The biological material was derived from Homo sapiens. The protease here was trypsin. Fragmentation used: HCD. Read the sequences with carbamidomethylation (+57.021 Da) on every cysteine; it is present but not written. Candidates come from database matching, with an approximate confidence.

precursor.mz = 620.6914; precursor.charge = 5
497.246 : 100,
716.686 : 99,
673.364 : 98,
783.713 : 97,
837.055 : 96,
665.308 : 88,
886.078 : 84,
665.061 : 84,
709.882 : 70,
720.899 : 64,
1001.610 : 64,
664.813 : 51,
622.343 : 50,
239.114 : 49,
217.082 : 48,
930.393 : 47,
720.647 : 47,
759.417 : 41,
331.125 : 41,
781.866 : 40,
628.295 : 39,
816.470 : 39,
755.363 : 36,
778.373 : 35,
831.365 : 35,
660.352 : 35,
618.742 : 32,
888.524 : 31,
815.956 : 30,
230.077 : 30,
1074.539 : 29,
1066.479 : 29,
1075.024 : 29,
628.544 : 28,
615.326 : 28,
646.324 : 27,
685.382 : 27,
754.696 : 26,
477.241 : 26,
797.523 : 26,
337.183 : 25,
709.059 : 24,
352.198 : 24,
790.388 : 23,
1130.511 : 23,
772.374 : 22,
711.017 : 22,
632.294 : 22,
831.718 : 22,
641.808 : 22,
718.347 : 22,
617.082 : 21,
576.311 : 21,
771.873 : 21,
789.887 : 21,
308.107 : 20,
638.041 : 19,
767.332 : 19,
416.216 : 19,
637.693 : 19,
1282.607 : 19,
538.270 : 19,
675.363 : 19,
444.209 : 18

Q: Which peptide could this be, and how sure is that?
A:
* TN[Deamidated]NIFCSNPNHRTPTLTSIYCRGCSK - fairly confident, 95%

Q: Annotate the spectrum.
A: [(767.332, "y6"), (930.393, "y7"), (1130.511, "y9"), (771.873, "y13²⁺"), (646.324, "y16³⁺"), (1074.539, "y18²⁺"), (716.686, "y18³⁺"), (754.696, "y19³⁺"), (783.713, "y20³⁺"), (837.055, "y21³⁺"), (886.078, "y22³⁺"), (217.082, "b2"), (331.125, "b3"), (444.209, "b4"), (778.373, "b20³⁺"), (831.718, "b21³⁺"), (416.216, "a4"), (617.082, "prec-H2O⁵⁺"), (772.374, "y13²⁺ iso1")]

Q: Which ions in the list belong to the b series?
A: b2, b3, b4, b20 and b21.

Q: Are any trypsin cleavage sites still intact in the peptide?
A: Number missed: 2, directly after R12 and R22.

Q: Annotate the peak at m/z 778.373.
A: What appears at m/z 778.373 is b20³⁺, namely the first 20 residues (TNNIFCSNPNHRTPTLTSIY), charge 3+.

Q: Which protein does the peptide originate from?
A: Protein PML (PML, P29590), residues 184 to 209.